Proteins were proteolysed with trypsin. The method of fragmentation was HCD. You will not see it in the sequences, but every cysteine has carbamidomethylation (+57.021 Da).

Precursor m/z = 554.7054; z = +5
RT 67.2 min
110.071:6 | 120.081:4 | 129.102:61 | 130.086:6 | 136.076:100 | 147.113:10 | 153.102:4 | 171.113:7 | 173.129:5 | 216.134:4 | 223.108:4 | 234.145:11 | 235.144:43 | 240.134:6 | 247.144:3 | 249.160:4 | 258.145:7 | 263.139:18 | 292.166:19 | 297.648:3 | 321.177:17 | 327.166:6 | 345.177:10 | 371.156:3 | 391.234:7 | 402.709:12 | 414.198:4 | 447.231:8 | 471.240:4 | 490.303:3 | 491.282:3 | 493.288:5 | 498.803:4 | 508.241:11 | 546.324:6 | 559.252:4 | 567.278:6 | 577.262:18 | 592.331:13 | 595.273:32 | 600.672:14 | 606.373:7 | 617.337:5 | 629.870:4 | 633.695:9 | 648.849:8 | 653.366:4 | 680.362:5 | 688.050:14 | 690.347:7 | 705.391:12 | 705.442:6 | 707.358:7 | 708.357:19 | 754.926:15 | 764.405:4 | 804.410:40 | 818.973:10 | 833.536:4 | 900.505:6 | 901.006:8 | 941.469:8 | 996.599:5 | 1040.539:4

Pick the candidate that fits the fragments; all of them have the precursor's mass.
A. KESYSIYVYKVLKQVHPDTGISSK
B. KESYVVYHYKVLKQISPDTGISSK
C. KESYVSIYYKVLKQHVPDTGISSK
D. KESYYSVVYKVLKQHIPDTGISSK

Best fit: A
The counts of b and y ions that match are 26 for A, 11 for B, 20 for C and 11 for D.

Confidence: almost certain, 99%
Fragment matches: 147.113 -> y1; 234.145 -> y2; 321.177 -> y3; 491.282 -> y5; 592.331 -> y6; 707.358 -> y7; 804.410 -> y8; 402.709 -> y8 2+; 941.469 -> y9; 471.240 -> y9 2+; 1040.539 -> y10; 648.849 -> y12 2+; 705.391 -> y13 2+; 754.926 -> y14 2+; 818.973 -> y15 2+; 546.324 -> y15 3+; 900.505 -> y16 2+; 600.672 -> y16 3+; 633.695 -> y17 3+; 688.050 -> y18 3+; 258.145 -> b2; 345.177 -> b3; 508.241 -> b4; 595.273 -> b5; 708.357 -> b6; 567.278 -> b9 2+; 129.102 -> y1-H2O; 130.086 -> y1-NH3; 216.134 -> y2-H2O; 240.134 -> b2-H2O; 327.166 -> b3-H2O; 577.262 -> b5-H2O; 690.347 -> b6-H2O; 680.362 -> a6; 171.113 -> int. GI; 235.144 -> int. YV-CO; 263.139 -> int. YV; 292.166 -> int. YK; 371.156 -> int. PDTG; 391.234 -> int. VYK; 490.303 -> int. VYKV; 493.288 -> int. KQVH; 110.071 -> imm(H); 136.076 -> imm(Y); 901.006 -> y16 2+ 13C